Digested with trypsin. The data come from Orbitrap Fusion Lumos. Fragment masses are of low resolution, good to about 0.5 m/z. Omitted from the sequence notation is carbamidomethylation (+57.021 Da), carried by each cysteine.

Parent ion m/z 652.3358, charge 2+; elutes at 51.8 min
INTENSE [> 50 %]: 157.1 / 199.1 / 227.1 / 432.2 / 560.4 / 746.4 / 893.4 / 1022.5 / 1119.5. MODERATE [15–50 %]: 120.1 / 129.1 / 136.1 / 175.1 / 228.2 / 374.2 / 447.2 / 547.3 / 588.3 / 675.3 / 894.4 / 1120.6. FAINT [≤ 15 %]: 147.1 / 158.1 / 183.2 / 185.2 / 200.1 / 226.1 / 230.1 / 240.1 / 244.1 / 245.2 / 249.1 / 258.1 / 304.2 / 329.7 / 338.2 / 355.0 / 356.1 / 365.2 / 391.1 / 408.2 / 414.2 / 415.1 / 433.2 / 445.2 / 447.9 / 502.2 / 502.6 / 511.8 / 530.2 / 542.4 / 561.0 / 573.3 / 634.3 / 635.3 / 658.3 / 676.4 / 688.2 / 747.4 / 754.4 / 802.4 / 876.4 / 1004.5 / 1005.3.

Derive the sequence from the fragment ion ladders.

Precursor record: m/z 652.3358 | charge 2+ | neutral mass 1302.657 Da.

y series read C-terminus first; origin at water plus a proton (19.018):
y1 175.1: +156.1 = R
y2 304.2: +129.1 = E
y3 432.2: +128.0 = K/Q
y4 547.3: +115.1 = D
y5 675.3: +128.0 = K/Q
y6 746.4: +71.1 = A
y7 893.4: +147.0 = F
y8 1022.5: +129.1 = E
y9 1119.5: +97.0 = P
From the last y ion to the intact peptide (MH+): 184.2 = possibly A + L/I, or P + S (order not shown)

So far the sequence reads <gap 184.2>PEFA(K/Q)D(K/Q)ER, with masses in place of the unread parts.

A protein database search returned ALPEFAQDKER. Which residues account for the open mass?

184.2 = AL (calculated 184.121)
The whole peptide comes to 1302.657 Da, against 1302.657 measured.

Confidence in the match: confident
Ion assignments: imm(F) (120.1) | a2 (157.1) | y1 (175.1) | b2 (185.2) | y2 (304.2) | y5++ (338.2) | y6++ (374.2) | y3-H2O (414.2) | y3-NH3 (415.1) | y3 (432.2) | y3 isotope (433.2) | y7++ (447.2) | y8++ (511.8) | y4 (547.3) | y9++ (560.4) | y5-NH3 (658.3) | y5 (675.3) | y5 isotope (676.4) | y6 (746.4) | y6 isotope (747.4) | y7-NH3 (876.4) | y7 (893.4) | y7 isotope (894.4) | y8-H2O (1004.5) | y8 (1022.5) | y9 (1119.5) | y9 isotope (1120.6)